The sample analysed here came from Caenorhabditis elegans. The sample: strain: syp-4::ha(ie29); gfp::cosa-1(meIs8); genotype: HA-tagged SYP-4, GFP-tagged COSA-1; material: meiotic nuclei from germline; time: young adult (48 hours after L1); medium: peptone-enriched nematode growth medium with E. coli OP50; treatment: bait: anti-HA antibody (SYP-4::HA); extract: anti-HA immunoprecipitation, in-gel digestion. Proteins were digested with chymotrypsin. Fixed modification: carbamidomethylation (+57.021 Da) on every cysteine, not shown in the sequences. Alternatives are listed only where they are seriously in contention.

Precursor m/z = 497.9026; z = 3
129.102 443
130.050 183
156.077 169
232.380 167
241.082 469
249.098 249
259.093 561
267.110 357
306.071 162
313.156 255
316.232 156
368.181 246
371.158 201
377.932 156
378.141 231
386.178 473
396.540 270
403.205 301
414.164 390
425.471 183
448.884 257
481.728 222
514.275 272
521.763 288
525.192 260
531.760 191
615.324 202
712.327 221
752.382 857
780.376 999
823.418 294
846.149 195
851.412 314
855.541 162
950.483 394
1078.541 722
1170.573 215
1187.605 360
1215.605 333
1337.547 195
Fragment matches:
414.16  y3 +HEE
712.33  y6 +AVQ
386.18  b3 +RND
514.28  b4 +K
780.38  b6 +EH
851.41  b7 +A
950.48  b8 +V
1078.54  b9 +Q
1215.61  b10 +H
130.05  y1-H2O
259.09  y2-H2O
525.19  y4-NH3
313.16  b5-H2O 2+
752.38  a6
823.42  a7
1187.61  a10
249.10  int. EH-H2O
267.11  int. EH
Best match: RNDKEHAVQHEE (99%)
Mods: none | Elemental formula: C60H94N22O23 | Calculated monoisotopic mass: 1490.6862 Da | Error: -0.2 ppm | Explained intensity: 60% | Bonds covered: 7 of 11 | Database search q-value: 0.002 | Protein match: Propionyl-CoA carboxylase beta chain, mitochondrial (pccb-1, Q20676) | Species: Caenorhabditis elegans | Observed mass: 1490.686 Da